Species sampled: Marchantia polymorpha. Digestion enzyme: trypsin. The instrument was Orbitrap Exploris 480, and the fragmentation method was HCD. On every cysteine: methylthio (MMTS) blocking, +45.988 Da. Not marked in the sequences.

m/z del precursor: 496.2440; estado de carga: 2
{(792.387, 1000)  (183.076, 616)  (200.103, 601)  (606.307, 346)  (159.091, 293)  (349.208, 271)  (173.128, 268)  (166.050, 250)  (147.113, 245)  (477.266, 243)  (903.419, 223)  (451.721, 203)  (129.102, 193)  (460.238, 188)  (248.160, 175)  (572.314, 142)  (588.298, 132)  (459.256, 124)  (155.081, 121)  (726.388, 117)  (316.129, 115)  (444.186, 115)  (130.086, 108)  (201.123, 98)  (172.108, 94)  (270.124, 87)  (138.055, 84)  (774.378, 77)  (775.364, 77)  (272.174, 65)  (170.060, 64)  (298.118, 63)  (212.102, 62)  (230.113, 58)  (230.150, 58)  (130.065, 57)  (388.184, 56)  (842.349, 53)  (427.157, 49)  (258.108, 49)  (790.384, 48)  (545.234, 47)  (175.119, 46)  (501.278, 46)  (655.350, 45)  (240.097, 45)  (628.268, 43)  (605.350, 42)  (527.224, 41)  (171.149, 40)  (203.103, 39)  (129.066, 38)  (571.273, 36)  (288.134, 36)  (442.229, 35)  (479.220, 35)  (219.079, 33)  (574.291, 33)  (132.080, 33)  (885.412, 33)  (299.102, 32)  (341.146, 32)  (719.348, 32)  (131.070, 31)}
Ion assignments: 147.113 [y1], 248.160 [y2], 349.208 [y3], 477.266 [y4], 606.307 [y5], 792.387 [y6], 200.103 [b2], 129.102 [y1-18], 130.086 [y1-17], 230.150 [y2-18], 459.256 [y4-18], 460.238 [y4-17], 588.298 [y5-18], 774.378 [y6-18], 775.364 [y6-17], 388.184 [y6-17(2+)], 903.419 [y7-17], 451.721 [y7-18(2+)], 183.076 [b2-17], 172.108 [a2], 203.103 [TT internal], 212.102 [QT-18 internal], 230.113 [QT internal], 240.097 [EQ-18 internal], 258.108 [EQ internal], 288.134 [WE-28 internal], 298.118 [WE-18 internal], 316.129 [WE internal], 444.186 [QWE internal], 545.234 [WEQT internal], 159.091 [imm(W)]
ID: AQWEQTTK, 0.99
Mods: none; Bond coverage: 6 of 7; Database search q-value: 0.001; Stretches of unproven order: A1-Q2